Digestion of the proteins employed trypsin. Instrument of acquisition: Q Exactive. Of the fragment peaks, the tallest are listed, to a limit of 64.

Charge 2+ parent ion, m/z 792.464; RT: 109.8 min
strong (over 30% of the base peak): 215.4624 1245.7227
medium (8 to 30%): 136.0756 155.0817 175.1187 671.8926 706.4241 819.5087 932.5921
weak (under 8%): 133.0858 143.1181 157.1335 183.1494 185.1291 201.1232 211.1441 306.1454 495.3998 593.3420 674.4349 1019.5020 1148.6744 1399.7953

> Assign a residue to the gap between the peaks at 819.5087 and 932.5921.
The interval measures 113.0834 and matches leucine or isoleucine (L/I), residue mass 113.0841.

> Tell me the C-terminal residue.
Arginine (R)

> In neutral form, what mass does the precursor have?
With 1.00728 as the proton mass, (m/z − 1.00728) × 2 = 1582.913 Da.

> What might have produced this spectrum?
LAGPPSELLLFLTGR, 0.99

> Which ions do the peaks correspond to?
ion	m/z
y1	175.1187
y5	593.3420
y6	706.4241
y7	819.5087
y8	932.5921
y10	1148.6744
y11	1245.7227
y12++	671.8926
y13	1399.7953
b2	185.1291
a2	157.1335
GP internal	155.0817

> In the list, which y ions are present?
y1, y5, y6, y7, y8, y10, y11, y12 and y13.

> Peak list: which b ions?
b2.